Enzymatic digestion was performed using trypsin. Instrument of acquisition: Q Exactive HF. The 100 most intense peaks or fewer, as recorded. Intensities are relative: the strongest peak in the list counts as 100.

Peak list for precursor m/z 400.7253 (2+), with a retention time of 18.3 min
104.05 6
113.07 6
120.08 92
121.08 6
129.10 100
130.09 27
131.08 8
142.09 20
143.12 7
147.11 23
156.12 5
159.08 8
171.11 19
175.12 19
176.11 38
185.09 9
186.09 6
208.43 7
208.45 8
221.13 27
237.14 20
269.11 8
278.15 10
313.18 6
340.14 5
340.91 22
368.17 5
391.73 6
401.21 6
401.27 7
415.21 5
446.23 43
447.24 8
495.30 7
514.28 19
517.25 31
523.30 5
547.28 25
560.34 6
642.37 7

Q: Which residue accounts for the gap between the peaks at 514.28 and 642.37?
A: The residue mass of lysine (K) is 128.09, which matches the gap of 128.09.

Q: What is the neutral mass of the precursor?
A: Using (m/z − 1.00728) × 2, the mass is 799.436 Da.

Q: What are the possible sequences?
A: GTKVHMK [99%]

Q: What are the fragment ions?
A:
m/z 104.05: imm M
m/z 129.10: y1-H2O
m/z 130.09: y1-NH3
m/z 131.08: a2
m/z 147.11: y1
m/z 159.08: b2
m/z 278.15: y2
m/z 313.18: y5-NH3++
m/z 391.73: p-H2O++
m/z 415.21: y3
m/z 495.30: a5
m/z 514.28: y4
m/z 523.30: b5
m/z 642.37: y5